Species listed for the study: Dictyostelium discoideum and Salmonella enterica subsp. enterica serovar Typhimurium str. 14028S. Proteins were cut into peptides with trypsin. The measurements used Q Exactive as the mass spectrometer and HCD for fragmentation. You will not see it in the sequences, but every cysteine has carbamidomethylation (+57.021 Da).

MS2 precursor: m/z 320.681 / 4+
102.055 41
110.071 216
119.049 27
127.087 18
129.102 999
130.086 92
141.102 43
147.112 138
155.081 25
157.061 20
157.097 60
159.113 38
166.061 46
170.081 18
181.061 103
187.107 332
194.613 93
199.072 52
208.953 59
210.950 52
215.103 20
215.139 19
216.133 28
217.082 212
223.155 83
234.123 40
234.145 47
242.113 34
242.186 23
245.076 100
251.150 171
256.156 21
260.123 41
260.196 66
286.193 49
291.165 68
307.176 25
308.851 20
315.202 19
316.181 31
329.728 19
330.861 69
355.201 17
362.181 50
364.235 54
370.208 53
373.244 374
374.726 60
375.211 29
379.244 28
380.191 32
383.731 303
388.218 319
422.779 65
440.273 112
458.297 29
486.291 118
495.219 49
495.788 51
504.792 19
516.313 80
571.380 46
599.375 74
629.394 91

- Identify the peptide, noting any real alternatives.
  GVDEIHIKPGSK [almost certain]

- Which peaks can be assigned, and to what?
  a(2) (129.102) | int. VD-CO (187.107) | y(4) (388.218) | y(7)^2 (383.731) | imm H (110.071) | int. DE-CO (217.082) | int. IH (251.150) | y(1) (147.112) | y(8)^2 (440.273) | int. DE (245.076) | y(4)^2 (194.613) | y(1)-NH3 (130.086) | y(6) (629.394) | int. IH-CO (223.155) | y(5) (516.313) | y(3) (291.165) | b(2) (157.097) | y(7)-H2O^2 (374.726) | int. IHI (364.235) | y(4)-H2O (370.208) | y(9)-H2O^2 (495.788) | int. EIH-H2O (362.181) | int. DEIH (495.219) | y(2) (234.145) | imm E (102.055) | int. PGS (242.113) | int. EIH (380.191) | parent-H2O^4 (316.181) | y(10)^3 (375.211) | int. HIK (379.244) | y(2)-H2O (216.133) | int. PG (155.081) | int. IK (242.186) | y(7)^3 (256.156) | int. VD (215.103) | y(9)^2 (504.792) | y(6)^2 (315.202) | int. PG-CO (127.087)

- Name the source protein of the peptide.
  rRNA 2'-O-methyltransferase fibrillarin (fbl, Q55CW0, Dictyostelium discoideum), residues 163 to 174.